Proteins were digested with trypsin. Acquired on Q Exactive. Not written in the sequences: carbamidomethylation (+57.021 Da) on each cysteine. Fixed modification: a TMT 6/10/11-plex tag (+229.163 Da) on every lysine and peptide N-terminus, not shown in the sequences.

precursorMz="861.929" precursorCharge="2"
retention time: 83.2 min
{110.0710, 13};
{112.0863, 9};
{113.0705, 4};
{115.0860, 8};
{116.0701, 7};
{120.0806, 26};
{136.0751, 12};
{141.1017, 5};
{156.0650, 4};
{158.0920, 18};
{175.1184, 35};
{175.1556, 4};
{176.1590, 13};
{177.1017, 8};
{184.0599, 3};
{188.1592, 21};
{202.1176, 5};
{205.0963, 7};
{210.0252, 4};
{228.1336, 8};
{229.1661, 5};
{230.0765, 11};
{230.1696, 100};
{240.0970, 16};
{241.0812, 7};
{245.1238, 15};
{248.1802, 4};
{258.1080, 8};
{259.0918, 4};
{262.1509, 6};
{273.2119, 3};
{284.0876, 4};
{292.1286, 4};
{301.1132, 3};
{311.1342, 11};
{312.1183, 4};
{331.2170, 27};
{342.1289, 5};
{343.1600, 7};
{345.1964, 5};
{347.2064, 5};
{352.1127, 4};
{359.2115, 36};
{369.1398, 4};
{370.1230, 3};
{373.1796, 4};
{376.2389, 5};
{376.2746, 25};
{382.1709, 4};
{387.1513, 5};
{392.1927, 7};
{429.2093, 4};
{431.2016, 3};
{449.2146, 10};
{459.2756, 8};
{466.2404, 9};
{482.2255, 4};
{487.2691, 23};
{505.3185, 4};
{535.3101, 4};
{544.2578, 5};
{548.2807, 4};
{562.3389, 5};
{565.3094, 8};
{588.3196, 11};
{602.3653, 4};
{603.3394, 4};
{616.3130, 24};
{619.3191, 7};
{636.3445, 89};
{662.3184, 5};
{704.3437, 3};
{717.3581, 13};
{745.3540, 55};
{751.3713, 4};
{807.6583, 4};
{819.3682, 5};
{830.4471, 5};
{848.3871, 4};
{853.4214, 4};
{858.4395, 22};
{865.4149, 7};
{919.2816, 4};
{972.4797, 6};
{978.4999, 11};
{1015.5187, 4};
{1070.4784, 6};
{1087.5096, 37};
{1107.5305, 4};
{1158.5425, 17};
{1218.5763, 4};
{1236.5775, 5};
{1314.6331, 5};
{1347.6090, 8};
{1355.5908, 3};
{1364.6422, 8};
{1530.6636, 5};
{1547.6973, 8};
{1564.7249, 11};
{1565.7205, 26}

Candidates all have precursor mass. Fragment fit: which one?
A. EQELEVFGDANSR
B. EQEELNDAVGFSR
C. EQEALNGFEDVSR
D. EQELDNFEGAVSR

Pick B, EQEELNDAVGFSR. Count the b and y ions that match: 10 for A, 20 for B, 8 for C and 8 for D.

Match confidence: 99%
Interpreted peaks:
  175.1184 y1
  262.1509 y2
  466.2404 y4
  565.3094 y5
  636.3445 y6
  751.3713 y7
  865.4149 y8
  978.4999 y9
  1107.5305 y10
  1236.5775 y11
  1364.6422 y12
  359.2115 b1
  487.2691 b2
  616.3130 b3
  745.3540 b4
  858.4395 b5
  972.4797 b6
  1087.5096 b7
  1158.5425 b8
  1314.6331 b10
  158.0920 y1-NH3
  245.1238 y2-NH3
  392.1927 y3-NH3
  449.2146 y4-NH3
  548.2807 y5-NH3
  619.3191 y6-NH3
  848.3871 y8-NH3
  1218.5763 y11-H2O
  1347.6090 y12-NH3
  1070.4784 b7-NH3
  331.2170 a1
  459.2756 a2
  588.3196 a3
  717.3581 a4
  830.4471 a5
  853.4214 precursor-NH3++
  177.1017 internal GF-CO
  205.0963 internal GF
  228.1336 internal LN
  230.0765 internal ND
  240.0970 internal QE-H2O
  241.0812 internal EE-H2O
  258.1080 internal QE
  259.0918 internal EE
  292.1286 internal GFS
  301.1132 internal NDA
  343.1600 internal LND
  369.1398 internal QEE-H2O
  387.1513 internal QEE
  112.0863 immonium R-NH3
  120.0806 immonium F
  230.1696 whole tag